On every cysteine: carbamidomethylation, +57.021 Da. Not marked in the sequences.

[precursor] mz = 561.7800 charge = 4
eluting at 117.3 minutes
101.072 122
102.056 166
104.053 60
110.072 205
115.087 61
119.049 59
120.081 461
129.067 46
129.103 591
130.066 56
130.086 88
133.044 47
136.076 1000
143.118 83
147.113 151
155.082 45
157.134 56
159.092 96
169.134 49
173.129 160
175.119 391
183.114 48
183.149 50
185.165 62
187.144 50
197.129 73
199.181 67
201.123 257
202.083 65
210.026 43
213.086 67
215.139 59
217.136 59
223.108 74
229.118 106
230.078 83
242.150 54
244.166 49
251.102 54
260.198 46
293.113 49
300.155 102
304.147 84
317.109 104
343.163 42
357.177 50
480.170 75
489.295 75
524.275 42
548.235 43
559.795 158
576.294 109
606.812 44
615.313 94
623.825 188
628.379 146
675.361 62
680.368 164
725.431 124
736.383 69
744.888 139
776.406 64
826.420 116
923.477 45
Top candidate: YSNDLYELQASRWEWKR - 0.90
Chemical formula: C102H146N28O30 | Monoisotopic mass: 2243.0760 Da | Precursor mass error: +6.6 ppm | Matched intensity: 42% | Bond coverage: 10 of 16 | From protein: Host cell factor 1 (HCFC1, P51610) | Location: 106-122 | Neutral mass: 2243.091 Da
Fragment ions:
m/z 101.072: immonium Q
m/z 102.056: immonium E
m/z 136.076: immonium Y
m/z 159.092: immonium W
m/z 175.119: y1
m/z 223.108: a2
m/z 251.102: b2
m/z 317.109: int. SND
m/z 343.163: int. NDL
m/z 480.170: b4
m/z 489.295: y3
m/z 524.275: y7++
m/z 559.795: y8++
m/z 615.313: y9-NH3++
m/z 623.825: y9++
m/z 680.368: y10++
m/z 736.383: y11-NH3++
m/z 744.888: y11++
m/z 826.420: y12++

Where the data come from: The sample was taken from Homo sapiens. Sample conditions: material: peripheral blood mononuclear cells; treatment: inflammatory stimulation plus dexamethasone; extract: nuclear proteins; method: Q Exactive LC-MS/MS. Proteins were proteolysed with trypsin. Fragmented using HCD.